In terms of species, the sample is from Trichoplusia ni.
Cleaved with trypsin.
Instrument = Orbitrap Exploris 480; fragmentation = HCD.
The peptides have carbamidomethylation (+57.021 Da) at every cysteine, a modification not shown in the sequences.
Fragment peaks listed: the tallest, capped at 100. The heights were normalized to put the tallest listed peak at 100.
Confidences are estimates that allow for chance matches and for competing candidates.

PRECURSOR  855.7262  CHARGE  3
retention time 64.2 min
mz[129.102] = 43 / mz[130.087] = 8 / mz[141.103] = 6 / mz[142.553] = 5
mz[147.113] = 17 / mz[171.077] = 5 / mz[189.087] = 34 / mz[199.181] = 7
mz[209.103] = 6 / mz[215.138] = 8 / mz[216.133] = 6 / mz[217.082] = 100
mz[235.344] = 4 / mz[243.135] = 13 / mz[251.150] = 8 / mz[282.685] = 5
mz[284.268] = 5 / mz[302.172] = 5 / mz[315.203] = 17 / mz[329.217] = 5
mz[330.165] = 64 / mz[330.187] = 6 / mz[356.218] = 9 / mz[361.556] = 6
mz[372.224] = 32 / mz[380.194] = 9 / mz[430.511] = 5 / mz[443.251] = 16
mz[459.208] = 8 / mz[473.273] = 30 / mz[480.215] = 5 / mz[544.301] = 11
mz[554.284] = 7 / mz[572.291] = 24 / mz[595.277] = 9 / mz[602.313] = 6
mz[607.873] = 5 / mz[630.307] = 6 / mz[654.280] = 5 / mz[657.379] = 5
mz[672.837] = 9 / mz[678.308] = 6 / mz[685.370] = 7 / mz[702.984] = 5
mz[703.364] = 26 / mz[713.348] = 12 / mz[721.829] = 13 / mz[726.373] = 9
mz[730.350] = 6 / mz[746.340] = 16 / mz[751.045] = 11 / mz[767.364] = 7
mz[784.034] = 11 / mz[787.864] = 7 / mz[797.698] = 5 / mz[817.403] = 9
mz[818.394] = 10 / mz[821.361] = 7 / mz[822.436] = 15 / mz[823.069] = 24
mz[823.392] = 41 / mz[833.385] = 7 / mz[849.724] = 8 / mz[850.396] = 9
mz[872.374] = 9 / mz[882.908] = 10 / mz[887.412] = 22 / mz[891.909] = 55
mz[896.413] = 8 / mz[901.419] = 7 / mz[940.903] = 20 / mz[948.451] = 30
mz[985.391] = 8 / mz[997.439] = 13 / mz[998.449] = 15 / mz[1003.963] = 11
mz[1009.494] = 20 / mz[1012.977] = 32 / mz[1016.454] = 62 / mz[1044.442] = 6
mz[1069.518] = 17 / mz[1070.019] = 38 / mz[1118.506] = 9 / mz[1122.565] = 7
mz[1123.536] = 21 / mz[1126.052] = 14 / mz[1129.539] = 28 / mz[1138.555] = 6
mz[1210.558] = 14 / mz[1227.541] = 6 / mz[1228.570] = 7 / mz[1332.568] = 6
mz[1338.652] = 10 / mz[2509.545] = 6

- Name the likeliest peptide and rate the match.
  SEILELHADDSKIES[Phospho]DTETGPAK
Est. probability: 0.99

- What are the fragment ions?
  - y1-H2O, 129.10
- y1-NH3, 130.09
- y1, 147.11
- a2, 189.09
- int(HA), 209.10
- int(EI-CO), 215.14
- int(SK), 216.13
- b2, 217.08
- int(EI), 243.14
- int(LH), 251.15
- a3, 302.17
- y3, 315.20
- int(SKI), 329.22
- b3, 330.17
- int(EIL), 356.22
- y4, 372.22
- int(ELH), 380.19
- b4, 443.25
- y5, 473.27
- a5, 544.30
- b5-H2O, 554.28
- b5, 572.29
- y6, 602.31
- a6, 657.38
- y13-H3PO4²⁺, 672.84
- y12²⁺, 678.31
- b6, 685.37
- y7, 703.36
- y13²⁺, 721.83
- b13²⁺, 726.37
- y14-H3PO4²⁺, 730.35
- y15-H3PO4²⁺, 787.86
- y8, 818.39
- b7, 822.44
- precursor-H3PO4³⁺, 823.07
- y16-H3PO4²⁺, 823.39
- precursor-H2O³⁺, 849.72
- y16²⁺, 872.37
- b16-H3PO4²⁺, 882.91
- y9-H3PO4, 887.41
- y17-H3PO4²⁺, 891.91
- y17²⁺, 940.90
- y18-H3PO4²⁺, 948.45
- y9, 985.39
- y18²⁺, 997.44
- y19-H3PO4²⁺, 1012.98
- y10-H3PO4, 1016.45
- y20-H3PO4²⁺, 1069.52
- y20-H3PO4²⁺ M+1, 1070.02
- y20²⁺, 1118.51
- b10, 1123.54
- y21-H3PO4²⁺, 1126.05
- y11-H3PO4, 1129.54
- b11, 1210.56
- b12, 1338.65

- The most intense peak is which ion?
  m/z 217.082 is identified as b2, representing the first 2 residues (SE), charge 1+.